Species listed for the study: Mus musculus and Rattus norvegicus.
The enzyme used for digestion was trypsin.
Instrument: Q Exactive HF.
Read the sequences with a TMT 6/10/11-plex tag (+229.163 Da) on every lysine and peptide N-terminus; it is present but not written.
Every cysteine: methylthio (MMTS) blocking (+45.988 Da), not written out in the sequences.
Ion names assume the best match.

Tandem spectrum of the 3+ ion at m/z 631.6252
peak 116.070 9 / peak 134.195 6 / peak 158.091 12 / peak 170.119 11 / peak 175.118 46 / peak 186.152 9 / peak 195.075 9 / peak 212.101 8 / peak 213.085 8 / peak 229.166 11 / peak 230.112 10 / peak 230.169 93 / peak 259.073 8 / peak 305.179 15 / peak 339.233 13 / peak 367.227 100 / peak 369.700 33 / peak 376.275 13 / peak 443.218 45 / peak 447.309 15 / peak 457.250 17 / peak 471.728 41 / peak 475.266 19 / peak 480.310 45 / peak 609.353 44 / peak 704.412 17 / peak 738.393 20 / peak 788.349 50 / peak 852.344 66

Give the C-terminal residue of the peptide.
That is arginine (R).

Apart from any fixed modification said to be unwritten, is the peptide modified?
Yes, it has oxidation on M5 and oxidation on M11.

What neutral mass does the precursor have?
M = (m/z − 1.00728) × 3 = 1891.854 Da.

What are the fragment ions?
y1 +R: 175.118
y7: 852.344
b1 +H: 367.227
b2 +L: 480.310
b3 +E: 609.353
b3(2+): 305.179
b4 +E: 738.393
b4(2+): 369.700
b5(2+) +M(+15.99): 443.218
b6(2+) +G: 471.728
y1-NH3: 158.091
y4-CH4SO: 457.250
y7-CH4SO: 788.349
a1: 339.233
tag ion: 230.169

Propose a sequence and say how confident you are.
HLEEM(+15.99)GVSEDM(+15.99)QAR (prob. 99%)

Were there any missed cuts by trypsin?
Count: 0.

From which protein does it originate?
Prostacyclin synthase (Ptgis, Q62969, Rattus norvegicus), residues 263 to 276 (not unique: other genes encoding it, 1).

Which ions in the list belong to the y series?
y1 and y7.